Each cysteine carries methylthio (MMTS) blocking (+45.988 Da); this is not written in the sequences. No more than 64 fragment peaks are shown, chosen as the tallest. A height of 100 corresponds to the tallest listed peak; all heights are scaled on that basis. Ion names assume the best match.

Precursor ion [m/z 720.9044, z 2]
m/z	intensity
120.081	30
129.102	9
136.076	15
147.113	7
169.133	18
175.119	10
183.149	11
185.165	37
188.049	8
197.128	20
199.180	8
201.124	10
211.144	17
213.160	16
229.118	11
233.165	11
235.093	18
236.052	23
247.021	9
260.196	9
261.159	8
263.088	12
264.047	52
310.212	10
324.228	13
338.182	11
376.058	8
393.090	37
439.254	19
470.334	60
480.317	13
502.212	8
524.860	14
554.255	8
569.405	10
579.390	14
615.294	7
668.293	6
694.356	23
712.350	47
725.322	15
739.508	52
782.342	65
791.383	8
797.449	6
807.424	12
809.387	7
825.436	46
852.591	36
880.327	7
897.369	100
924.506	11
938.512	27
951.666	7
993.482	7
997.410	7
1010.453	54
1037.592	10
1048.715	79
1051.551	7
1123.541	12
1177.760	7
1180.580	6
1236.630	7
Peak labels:
y1+ +K	147.113
y2+ +L	260.196
y4+ +PI	470.334
y5+ +V	569.405
y7+ +GL	739.508
y8+ +I	852.591
y9+ +V	951.666
y10+ +P	1048.715
y10++	524.860
y11+ +E	1177.760
b2+ +NC	264.047
b3+ +E	393.090
y1-H2O+	129.102
b2-NH3+	247.021
a2+	236.052
internal-PVI	310.212
internal-PIL	324.228
internal-EPVI	439.254
internal-PVIGL	480.317
internal-PVIGLV	579.390
Peptide call: NCEPVIGLVPILK
Confidence: 99%
PTMs: only the fixed ones
Molecular formula: C65H113N15O17S2
Intensity explained: 38%
Cleavages seen: 9 of 12
Species: Rattus norvegicus

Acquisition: The sample was obtained from Rattus norvegicus. The sample: strain: BXH6 recombinant inbred; material: liver; genotype: wild type. For digestion, trypsin was used. Instrument used: Orbitrap Exploris 480. Fragmentation used: HCD.